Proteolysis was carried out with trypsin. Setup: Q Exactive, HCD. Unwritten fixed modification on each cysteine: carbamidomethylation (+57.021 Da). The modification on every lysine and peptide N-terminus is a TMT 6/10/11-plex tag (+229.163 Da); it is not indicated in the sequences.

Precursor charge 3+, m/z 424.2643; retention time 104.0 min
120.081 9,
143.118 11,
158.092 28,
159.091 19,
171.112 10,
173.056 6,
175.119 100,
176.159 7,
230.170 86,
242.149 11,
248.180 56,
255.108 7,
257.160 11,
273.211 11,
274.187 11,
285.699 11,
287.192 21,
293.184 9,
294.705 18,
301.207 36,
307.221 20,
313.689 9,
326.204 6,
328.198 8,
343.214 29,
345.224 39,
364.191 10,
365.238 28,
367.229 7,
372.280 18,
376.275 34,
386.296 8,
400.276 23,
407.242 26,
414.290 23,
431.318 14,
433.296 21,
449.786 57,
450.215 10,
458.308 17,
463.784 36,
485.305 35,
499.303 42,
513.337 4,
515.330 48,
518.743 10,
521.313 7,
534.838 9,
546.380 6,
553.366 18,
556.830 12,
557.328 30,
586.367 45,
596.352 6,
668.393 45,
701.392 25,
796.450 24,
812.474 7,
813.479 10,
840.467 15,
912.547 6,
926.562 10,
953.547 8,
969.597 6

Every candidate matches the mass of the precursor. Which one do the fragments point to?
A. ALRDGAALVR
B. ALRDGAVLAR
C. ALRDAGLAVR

C

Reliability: confident, 99%
Ion assignments:
143.118: internal GL-CO
158.092: y1-NH3
171.112: internal GL
175.119: y1
230.170: intact tag
242.149: internal AGL
257.160: y2-NH3
273.211: a1
274.187: y2
285.699: b3 2+
301.207: b1
328.198: y3-NH3
343.214: b4 2+
345.224: y3
386.296: a2
407.242: b6 2+
414.290: b2
458.308: y4
463.784: b7 2+
499.303: b8 2+
515.330: y5
553.366: b3-NH3
586.367: y6
668.393: b4-NH3
701.392: y7
796.450: b6-NH3
813.479: b6
840.467: y8-NH3
926.562: b7
953.547: y9-NH3